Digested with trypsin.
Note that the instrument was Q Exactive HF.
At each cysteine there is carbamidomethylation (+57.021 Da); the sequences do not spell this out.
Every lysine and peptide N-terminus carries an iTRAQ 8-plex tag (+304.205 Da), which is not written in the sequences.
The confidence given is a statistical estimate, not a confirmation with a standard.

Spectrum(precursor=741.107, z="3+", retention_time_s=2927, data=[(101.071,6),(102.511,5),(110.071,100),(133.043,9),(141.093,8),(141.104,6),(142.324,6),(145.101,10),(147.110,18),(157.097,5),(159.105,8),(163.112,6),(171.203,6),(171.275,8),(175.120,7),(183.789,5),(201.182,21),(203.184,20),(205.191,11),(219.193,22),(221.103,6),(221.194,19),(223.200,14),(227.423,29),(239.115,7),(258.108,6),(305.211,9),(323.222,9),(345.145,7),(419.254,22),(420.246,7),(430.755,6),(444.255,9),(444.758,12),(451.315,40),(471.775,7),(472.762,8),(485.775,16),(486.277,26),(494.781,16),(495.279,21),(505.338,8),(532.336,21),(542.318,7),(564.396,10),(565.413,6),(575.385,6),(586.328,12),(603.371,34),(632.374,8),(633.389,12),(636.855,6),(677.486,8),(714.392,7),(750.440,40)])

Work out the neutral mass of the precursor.
Result 2220.299 Da; calc: (m/z − 1.00728) × 3.

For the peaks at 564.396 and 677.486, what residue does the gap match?
The residue matching the gap of 113.090 is leucine or isoleucine (L/I), residue mass 113.084.

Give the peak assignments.
- 101.07: imm Q
- 110.07: imm H
- 258.11: QE internal
- 305.21: intact tag
- 419.25: b1
- 444.26: b5^2
- 451.32: y1
- 485.78: b6-18^2
- 494.78: b6^2
- 532.34: b2
- 542.32: b7-18^2
- 564.40: y2
- 575.39: a3
- 586.33: b8-17^2
- 603.37: b3
- 677.49: y3
- 750.44: b4

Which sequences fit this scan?
NLAFHTLSQEVLLK [99%]

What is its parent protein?
Armadillo like helical domain containing 3 (ARMH3, A0A452FH31), residues 694 to 707.